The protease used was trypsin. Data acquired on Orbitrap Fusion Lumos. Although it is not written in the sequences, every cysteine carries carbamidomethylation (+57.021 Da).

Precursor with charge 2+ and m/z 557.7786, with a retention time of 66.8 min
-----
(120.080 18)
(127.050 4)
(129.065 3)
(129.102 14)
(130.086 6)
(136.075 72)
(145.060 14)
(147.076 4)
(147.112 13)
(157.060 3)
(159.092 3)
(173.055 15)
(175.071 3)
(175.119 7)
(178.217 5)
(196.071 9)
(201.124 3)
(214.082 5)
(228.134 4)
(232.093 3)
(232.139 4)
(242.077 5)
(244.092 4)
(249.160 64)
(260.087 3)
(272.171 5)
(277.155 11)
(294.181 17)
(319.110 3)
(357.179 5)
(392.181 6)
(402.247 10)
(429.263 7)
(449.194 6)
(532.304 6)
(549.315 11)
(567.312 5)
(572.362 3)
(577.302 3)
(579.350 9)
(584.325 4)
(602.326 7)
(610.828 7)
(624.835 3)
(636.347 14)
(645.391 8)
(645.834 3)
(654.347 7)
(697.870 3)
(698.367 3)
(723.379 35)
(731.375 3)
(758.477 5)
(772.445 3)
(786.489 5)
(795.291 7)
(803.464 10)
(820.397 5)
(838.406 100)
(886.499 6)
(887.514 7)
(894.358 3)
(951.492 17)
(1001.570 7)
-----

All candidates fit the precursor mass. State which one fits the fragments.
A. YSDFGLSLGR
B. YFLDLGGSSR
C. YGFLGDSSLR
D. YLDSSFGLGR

YLDSSFGLGR (D).

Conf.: 99%
Peak annotations:
120.08 immonium F
136.08 immonium Y
147.08 SS-CO internal
157.06 SS-H2O internal
175.07 SS internal
175.12 y1
232.14 y2
249.16 a2
277.16 b2
392.18 b3
402.25 y4
549.32 y5
636.35 y6
723.38 y7
820.40 y8-H2O
838.41 y8
951.49 y9
Apparently also in the isolation window: INEILSNALK, 2+, precursor 557.83. Ions: y1 147.11, b2 228.13, b3 357.18, y6 645.39, y7 758.48, y8 887.51, y9 1001.57